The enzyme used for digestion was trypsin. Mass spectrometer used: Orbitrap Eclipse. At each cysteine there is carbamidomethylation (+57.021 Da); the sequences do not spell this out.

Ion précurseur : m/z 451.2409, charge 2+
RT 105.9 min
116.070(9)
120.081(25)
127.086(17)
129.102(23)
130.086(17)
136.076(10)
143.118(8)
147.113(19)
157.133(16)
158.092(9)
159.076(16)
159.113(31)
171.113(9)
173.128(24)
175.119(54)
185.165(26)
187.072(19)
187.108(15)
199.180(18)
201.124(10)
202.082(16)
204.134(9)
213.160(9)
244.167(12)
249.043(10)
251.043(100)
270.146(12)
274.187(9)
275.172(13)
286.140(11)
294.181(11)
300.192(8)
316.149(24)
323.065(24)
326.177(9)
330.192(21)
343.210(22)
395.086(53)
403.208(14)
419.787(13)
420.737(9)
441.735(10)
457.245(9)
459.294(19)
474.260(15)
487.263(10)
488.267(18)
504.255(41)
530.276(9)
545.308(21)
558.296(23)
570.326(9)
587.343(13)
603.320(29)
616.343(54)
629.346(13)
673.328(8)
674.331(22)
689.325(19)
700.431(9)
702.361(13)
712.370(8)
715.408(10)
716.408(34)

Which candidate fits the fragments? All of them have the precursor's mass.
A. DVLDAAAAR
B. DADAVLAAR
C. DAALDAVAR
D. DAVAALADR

Answer: D

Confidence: 99%
Peak labels:
158.092,y1-NH3
159.076,a2
175.119,y1
187.072,b2
286.140,b3
457.245,y4-NH3
474.260,y4
545.308,y5
616.343,y6
715.408,y7
Probable co-eluting peptide: SVLVTGGNR [z=2] - b2 187.108, b3 300.192, y4 403.208, y5 504.255, y6 603.320, y7 716.408